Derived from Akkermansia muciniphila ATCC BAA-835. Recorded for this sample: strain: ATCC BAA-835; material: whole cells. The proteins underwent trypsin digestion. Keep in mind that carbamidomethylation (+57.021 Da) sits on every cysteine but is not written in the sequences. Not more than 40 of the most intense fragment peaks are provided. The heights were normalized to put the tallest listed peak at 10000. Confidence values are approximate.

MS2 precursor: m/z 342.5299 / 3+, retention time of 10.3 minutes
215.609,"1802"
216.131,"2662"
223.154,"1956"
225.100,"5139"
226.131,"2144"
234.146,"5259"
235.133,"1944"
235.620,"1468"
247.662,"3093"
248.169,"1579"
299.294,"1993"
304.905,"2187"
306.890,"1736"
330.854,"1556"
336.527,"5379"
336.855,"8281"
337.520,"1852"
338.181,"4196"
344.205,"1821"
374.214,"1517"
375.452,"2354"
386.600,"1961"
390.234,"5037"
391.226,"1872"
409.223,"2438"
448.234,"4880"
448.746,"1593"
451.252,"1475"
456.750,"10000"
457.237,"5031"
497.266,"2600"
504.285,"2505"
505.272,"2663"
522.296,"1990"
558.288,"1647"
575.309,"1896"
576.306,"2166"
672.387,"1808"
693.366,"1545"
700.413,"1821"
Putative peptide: LSHIANGVSK - 99%
Modifications: none; Chemical formula: C44H76N14O14; Source protein: Alpha-glucan phosphorylase (Amuc_0235, B2UMC9); Position in protein: 265-274; Observed mass: 1024.568 Da; Order not fixed by the main ion series: S2-H3, S9-K10
Peak identities: 456.750 y(9)^2, 336.855 precursor-NH3^3, 336.527 precursor-H2O^3, 234.146 y(2), 225.100 internal-SH, 390.234 y(4), 448.234 y(9)-NH3^2, 338.181 b(3), 216.131 y(2)-H2O, 504.285 y(5), 522.296 b(5), 575.309 y(6), 558.288 y(6)-NH3, 693.366 b(7)